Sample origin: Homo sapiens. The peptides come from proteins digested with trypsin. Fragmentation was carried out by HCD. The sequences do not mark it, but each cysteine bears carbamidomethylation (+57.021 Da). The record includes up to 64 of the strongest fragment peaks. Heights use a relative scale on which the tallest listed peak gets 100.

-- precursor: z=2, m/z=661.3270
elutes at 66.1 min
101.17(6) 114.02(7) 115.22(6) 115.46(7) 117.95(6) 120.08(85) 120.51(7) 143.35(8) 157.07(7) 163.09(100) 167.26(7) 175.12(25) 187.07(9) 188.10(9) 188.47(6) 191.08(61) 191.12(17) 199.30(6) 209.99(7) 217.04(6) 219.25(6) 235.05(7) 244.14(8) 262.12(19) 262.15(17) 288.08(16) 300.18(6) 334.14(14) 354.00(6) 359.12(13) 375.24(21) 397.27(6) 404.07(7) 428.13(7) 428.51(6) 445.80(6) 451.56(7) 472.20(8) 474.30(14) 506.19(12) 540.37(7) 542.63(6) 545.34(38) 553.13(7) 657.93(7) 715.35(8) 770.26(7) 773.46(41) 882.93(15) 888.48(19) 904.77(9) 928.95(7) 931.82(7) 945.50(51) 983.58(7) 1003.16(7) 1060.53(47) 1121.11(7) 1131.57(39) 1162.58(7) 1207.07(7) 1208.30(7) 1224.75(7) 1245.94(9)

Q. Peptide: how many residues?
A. 12 amino acid residues.

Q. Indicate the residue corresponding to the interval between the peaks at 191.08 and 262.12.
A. The step is 71.04; alanine (A) has residue mass 71.04 and matches it.

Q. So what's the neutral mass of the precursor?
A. Applying (m/z − 1.00728) × 2 yields 1320.639 Da.

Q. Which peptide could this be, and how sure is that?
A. (+43.01)-FADGDLDAVLSR, probability 99%

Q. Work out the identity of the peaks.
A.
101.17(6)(?) 114.02(7)(?) 115.22(6)(?) 115.46(7)(?) 117.95(6)(?) 120.08(85)(imm F) 120.51(7)(?) 143.35(8)(?) 157.07(7)(?) 163.09(100)(a1) 167.26(7)(?) 175.12(25)(y1) 187.07(9)(AD internal) 188.10(9)(?) 188.47(6)(?) 191.08(61)(b1) 191.12(17)(?) 199.30(6)(?) 209.99(7)(?) 217.04(6)(?) 219.25(6)(?) 235.05(7)(?) 244.14(8)(y2-H2O) 262.12(19)(b2) 262.15(17)(y2) 288.08(16)(DGD internal) 300.18(6)(?) 334.14(14)(?) 354.00(6)(?) 359.12(13)(ADGD internal) 375.24(21)(y3) 397.27(6)(?) 404.07(7)(?) 428.13(7)(?) 428.51(6)(?) 445.80(6)(?) 451.56(7)(?) 472.20(8)(?) 474.30(14)(y4) 506.19(12)(?) 540.37(7)(?) 542.63(6)(?) 545.34(38)(y5) 553.13(7)(?) 657.93(7)(?) 715.35(8)(?) 770.26(7)(?) 773.46(41)(y7) 882.93(15)(?) 888.48(19)(y8) 904.77(9)(?) 928.95(7)(?) 931.82(7)(?) 945.50(51)(y9) 983.58(7)(?) 1003.16(7)(?) 1060.53(47)(y10) 1121.11(7)(?) 1131.57(39)(y11) 1162.58(7)(?) 1207.07(7)(?) 1208.30(7)(?) 1224.75(7)(?) 1245.94(9)(?)